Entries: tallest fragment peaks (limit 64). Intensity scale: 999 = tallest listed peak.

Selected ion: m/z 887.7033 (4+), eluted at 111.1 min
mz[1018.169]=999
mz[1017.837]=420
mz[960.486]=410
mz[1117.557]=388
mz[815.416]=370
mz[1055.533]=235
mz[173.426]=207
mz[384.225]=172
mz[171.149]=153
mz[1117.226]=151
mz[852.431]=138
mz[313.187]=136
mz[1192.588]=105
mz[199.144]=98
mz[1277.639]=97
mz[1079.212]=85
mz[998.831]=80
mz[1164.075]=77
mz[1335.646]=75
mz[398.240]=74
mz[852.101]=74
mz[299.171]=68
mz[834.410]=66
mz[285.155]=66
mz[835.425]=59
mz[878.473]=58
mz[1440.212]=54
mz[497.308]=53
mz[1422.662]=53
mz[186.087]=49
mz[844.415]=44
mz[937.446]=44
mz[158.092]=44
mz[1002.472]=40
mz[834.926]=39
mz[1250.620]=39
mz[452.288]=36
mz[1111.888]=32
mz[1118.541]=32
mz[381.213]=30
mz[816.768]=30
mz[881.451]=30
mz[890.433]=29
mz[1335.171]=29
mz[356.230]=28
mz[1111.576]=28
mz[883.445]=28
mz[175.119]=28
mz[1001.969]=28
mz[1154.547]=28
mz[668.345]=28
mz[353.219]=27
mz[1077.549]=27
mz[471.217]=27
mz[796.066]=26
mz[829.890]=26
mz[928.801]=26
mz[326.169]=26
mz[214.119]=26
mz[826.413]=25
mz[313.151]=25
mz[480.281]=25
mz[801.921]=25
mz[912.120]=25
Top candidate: VVNALGDPIDGLGPVKEEDYRPVEEEAPGIVDR (confidence 90%)
Molecular formula: C155H247N41O54
Theoretical neutral mass: 3546.7842 Da
Share of listed intensity explained: 81%
Backbone bonds with an ion: 14 of 32
Observed mass: 3546.784 Da
Order not fixed by the main ion series: P8-I9, G11-L12, P14-K16, E18-D19, Y20-D32
Peaks accounted for: y1 (175.119), y14++ (815.416), y16++ (937.446), y17++ (1001.969), y20++ (1164.075), y21++ (1192.588), y23++ (1277.639), y23+++ (852.101), y24++ (1335.171), y24+++ (890.433), y26++ (1440.212), y26+++ (960.486), y27+++ (998.831), y28+++ (1017.837), y29+++ (1055.533), y30+++ (1079.212), y31+++ (1117.226), b2 (199.144), b3 (313.187), b4 (384.225), b5 (497.308), y1-NH3 (158.092), b5-NH3 (480.281), a2 (171.149), a4 (356.230), p-NH3++++ (883.445), NA internal (186.087), VN internal (214.119), VNA internal (285.155), NAL internal (299.171), DPI internal (326.169), VNAL internal (398.240), y23+++ iso1 (852.431), y17++ iso1 (1002.472), y28+++ iso1 (1018.169), y31+++ iso1 (1117.557)

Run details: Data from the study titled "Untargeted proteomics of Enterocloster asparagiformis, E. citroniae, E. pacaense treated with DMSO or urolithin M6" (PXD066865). Conditions of this sample: material: cell lysate; treatment: vehicle (DMSO); time: 4 h. Protease used: trypsin. Data acquired on Orbitrap Fusion.